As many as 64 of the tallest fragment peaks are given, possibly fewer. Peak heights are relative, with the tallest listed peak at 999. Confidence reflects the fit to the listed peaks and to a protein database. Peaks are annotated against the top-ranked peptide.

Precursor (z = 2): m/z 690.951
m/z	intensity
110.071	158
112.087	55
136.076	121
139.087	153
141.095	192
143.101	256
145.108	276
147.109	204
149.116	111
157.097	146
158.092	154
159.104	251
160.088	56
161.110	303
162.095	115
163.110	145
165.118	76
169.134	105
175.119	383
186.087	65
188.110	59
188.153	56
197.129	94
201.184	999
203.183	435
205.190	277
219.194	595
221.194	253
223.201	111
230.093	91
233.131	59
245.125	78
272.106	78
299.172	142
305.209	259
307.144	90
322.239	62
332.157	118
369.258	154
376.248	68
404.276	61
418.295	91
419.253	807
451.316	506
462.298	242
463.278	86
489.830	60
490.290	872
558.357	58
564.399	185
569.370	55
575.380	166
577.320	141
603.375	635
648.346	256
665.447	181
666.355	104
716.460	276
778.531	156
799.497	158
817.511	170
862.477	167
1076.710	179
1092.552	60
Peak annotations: 451.316 -> y1 +K(+304.21), 564.399 -> y2 +L, 665.447 -> y3 +T, 778.531 -> y4 +L, 419.253 -> b1 +(+304.21)-N, 490.290 -> b2 +A, 603.375 -> b3 +I, 716.460 -> b4 +L, 817.511 -> b5 +T, 799.497 -> b5-H2O, 462.298 -> a2, 575.380 -> a3, 305.209 -> whole tag
Match: (+304.21)-NAILTLK(+304.21) (prob. 99%)
Mods: an iTRAQ 8-plex tag on the N-terminus and an iTRAQ 8-plex tag on K7
Matched intensity: 35%
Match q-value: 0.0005
Protein match: Tryptophan synthase beta chain-like PALP domain-containing protein (PHATRDRAFT_19518, B7FV67)
Protein's organism: Phaeodactylum tricornutum
Residues the ladder does not order: none

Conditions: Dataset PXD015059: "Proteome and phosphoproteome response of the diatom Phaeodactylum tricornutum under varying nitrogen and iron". Derived from Phaeodactylum tricornutum. Conditions of this sample: material: cells. The digestion used trypsin. Instrument used: LTQ Orbitrap Velos.